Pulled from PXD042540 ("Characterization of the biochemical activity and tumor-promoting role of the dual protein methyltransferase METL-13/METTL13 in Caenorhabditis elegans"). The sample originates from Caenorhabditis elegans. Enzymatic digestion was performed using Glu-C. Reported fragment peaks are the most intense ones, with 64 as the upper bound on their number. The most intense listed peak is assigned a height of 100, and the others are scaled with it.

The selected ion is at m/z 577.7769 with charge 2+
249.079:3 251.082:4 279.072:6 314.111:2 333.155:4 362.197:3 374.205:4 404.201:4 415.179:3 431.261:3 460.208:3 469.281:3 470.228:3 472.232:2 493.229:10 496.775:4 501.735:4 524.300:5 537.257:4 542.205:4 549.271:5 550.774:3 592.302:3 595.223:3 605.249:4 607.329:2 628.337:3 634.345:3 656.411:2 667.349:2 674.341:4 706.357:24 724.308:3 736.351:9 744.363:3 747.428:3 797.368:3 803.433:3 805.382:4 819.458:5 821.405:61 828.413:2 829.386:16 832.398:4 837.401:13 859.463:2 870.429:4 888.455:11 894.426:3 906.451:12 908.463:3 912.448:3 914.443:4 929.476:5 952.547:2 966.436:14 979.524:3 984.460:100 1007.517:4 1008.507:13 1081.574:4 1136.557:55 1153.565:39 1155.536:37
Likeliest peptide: GIYDEKSLTE
P(correct): 99%
Runners-up: none in contention
Modified residues: none
Chemical formula: C50H79N11O20
Theoretical neutral mass: 1153.5503 Da
Precursor error: -9.6 ppm
Backbone bonds with an ion: 7 of 9
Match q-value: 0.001
Protein: Eukaryotic translation initiation factor 3 subunit E (eif-3.E, O61820)
Position in protein: 30-39
Peptide ends: one end was not made by the enzyme
Interpreted peaks: y3 at 362.197, int DEKS at 460.208, y9²⁺ at 549.271, y6 at 706.357, y7 at 821.405, b8-H2O at 888.455, b8 at 906.451, y8-H2O at 966.436, a9 at 979.524, y8 at 984.460, b9 at 1007.517